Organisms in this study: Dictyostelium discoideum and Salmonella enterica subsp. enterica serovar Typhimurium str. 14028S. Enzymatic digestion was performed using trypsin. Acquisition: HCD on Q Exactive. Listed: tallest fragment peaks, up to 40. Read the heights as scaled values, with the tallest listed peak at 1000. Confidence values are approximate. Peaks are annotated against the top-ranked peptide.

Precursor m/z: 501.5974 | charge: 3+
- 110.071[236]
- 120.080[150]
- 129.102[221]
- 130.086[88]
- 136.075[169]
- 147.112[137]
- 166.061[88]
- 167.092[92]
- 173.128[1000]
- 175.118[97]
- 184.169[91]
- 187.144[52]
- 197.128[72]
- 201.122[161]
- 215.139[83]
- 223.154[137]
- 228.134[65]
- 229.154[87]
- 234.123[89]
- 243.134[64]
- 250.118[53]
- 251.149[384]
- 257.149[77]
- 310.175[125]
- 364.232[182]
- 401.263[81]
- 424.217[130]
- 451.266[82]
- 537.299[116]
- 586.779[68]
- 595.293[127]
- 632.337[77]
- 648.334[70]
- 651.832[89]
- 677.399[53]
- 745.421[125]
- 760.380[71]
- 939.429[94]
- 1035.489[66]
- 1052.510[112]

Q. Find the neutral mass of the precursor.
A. With 1.00728 as the proton mass, (m/z − 1.00728) × 3 = 1501.770 Da.

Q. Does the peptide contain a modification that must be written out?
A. Yes, the following: carbamidomethylation on C6.

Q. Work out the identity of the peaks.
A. y1 +K at 147.112; y2 +Y at 310.175; y3 +N at 424.217; y4 +L at 537.299; y7 +C[Carbamidomethyl]NQ at 939.429; y8 +I at 1052.510; y9^2+ +H at 595.293; y10^2+ +L at 651.832; b2 +SL at 201.122; b4 +LH at 451.266; y1-18 at 129.102; y1-17 at 130.086; y5-17 at 648.334; y8-17 at 1035.489; y9-17^2+ at 586.779; a2 at 173.128; internal-LH-28 at 223.154; internal-LN at 228.134; internal-LH at 251.149; internal-LLH at 364.232; imm. H at 110.071; imm. Y at 136.075

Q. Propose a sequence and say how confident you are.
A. SLLHIC[Carbamidomethyl]NQLNYK, probability 99%

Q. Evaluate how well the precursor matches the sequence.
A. The deviation from the calculated m/z of 501.5977 is -0.5 ppm.

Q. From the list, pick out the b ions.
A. b2 and b4.

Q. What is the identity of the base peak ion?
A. m/z 173.128 is a2: the first 2 residues (SL), charge 1+, minus CO.